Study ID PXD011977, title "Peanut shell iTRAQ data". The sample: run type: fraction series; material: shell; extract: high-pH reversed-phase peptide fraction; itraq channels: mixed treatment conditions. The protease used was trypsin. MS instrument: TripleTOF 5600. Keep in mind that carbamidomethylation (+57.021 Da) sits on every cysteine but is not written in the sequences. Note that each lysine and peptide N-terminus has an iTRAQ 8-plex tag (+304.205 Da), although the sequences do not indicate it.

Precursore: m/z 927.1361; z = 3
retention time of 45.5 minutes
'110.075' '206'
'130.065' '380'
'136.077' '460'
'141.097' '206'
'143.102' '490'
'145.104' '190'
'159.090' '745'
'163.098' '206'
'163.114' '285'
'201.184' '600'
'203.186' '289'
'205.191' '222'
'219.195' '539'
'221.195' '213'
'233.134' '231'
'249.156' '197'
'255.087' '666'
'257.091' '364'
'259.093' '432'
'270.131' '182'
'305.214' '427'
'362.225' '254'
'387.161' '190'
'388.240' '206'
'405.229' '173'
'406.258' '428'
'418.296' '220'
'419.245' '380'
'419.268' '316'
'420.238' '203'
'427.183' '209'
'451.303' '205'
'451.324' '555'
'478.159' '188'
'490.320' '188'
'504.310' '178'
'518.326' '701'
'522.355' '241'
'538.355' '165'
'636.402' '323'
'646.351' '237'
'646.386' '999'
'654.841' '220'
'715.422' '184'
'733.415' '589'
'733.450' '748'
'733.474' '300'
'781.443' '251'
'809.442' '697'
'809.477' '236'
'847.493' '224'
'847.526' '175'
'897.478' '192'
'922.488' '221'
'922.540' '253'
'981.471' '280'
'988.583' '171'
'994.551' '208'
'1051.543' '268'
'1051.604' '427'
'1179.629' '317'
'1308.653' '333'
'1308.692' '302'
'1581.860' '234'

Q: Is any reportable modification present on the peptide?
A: No.

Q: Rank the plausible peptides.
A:
1. NVQYLEQEWCMFNPNAK (0.99)

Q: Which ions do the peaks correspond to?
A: y1 = 451.324 | y2 = 522.355 | y3 = 636.402 | y4 = 733.450 | y5 = 847.493 | y6 = 994.551 | b2 = 518.326 | b3 = 646.386 | b4 = 809.442 | b5 = 922.540 | b7 = 1179.629 | b8 = 1308.692 | a2 = 490.320 | int(WCM) = 478.159 | immonium Y = 136.077 | immonium W = 159.090 | intact tag = 305.214

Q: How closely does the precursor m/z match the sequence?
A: Calculated m/z 927.1312 implies an error of +5.2 ppm.

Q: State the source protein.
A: glucan endo-1,3-beta-D-glucosidase (Ahy_A06g029281, A0A445CSY3), residues 366 to 382 (shared; other genes: 1).

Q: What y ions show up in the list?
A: y1, y2, y3, y4, y5 and y6.